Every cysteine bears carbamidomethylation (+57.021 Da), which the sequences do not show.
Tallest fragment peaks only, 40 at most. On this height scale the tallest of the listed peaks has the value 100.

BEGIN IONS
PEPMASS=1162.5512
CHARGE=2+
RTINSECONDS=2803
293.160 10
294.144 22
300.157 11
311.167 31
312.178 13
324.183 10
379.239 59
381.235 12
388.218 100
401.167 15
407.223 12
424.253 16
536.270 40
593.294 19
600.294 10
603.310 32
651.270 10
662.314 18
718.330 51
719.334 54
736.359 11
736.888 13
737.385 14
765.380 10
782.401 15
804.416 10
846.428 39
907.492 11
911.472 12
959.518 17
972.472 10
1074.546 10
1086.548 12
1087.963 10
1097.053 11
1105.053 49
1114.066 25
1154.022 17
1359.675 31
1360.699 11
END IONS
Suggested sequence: QLS[+79.9663]LEGSGLGVEDLKDNTPSGK
Confidence: 80%
Other candidates: QLSLEGS[+79.9663]GLGVEDLKDNTPSGK, 20%
The peaks do not settle the modification site.
Measured neutral mass: 2323.088 Da
Fragment assignments (first sequence): y4 388.218; y7 718.330; y8 846.428; y6 603.310; y13 1359.675; b3-H3PO4 311.167; y11-H2O²⁺ 593.294; prec-NH3²⁺ 1154.022; y9 959.518; b4-H3PO4 424.253; int. GVED 401.167; y14²⁺ 13C 737.385; y14²⁺ 736.888; int. LEG 300.157; b5 651.270; y15²⁺ 765.380; y10 1074.546

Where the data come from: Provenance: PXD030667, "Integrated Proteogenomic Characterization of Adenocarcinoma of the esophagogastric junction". Organism of origin: Homo sapiens. Digestion protease: trypsin. Mass spectrometer: autoflex.